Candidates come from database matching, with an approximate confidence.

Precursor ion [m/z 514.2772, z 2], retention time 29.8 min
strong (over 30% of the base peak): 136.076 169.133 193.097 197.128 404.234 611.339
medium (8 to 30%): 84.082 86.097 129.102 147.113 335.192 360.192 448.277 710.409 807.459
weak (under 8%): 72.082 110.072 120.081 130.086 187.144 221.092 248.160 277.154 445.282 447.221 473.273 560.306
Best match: GYPVYLSTK (confident, 99%)
Formula: C49H74N10O14
Theoretical neutral mass: 1026.5386 Da
Precursor error: +1.2 ppm
Organism: Caulobacter vibrioides
Observed mass: 1026.540 Da
Labelled peaks: a2 = 193.10 | PV-CO internal = 169.13 | imm Y = 136.08 | y5 = 611.34 | y7++ = 404.23 | PV internal = 197.13 | y6 = 710.41 | y7 = 807.46 | YPV internal = 360.19 | y3 = 335.19 | imm L/I = 86.10 | y1-H2O = 129.10 | y1 = 147.11 | y4 = 448.28 | imm K-NH3 = 84.08 | y2 = 248.16 | b2 = 221.09 | imm V = 72.08 | y1-NH3 = 130.09 | PVYL internal = 473.27 | YL internal = 277.15 | PVYLS internal = 560.31

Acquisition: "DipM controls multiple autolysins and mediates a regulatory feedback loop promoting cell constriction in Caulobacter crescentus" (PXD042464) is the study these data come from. Origin (species): Caulobacter vibrioides. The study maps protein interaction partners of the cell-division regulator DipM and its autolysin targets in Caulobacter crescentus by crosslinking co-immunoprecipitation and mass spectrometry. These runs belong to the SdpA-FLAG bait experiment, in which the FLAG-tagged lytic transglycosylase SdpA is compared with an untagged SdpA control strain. Formaldehyde-crosslinked cells grown in M2G with xylose were lysed (French press, Triton X-100), anti-FLAG magnetic bead pull-down, on-bead trypsin digestion, C18 cleanup, LC-MS/MS on Q Exactive Plus. The sample: strain: NA1000 derivative; material: cells; extract: anti-FLAG co-immunoprecipitation after formaldehyde crosslinking. Proteolysis was carried out with trypsin. Run on Q Exactive Plus, fragmented with HCD.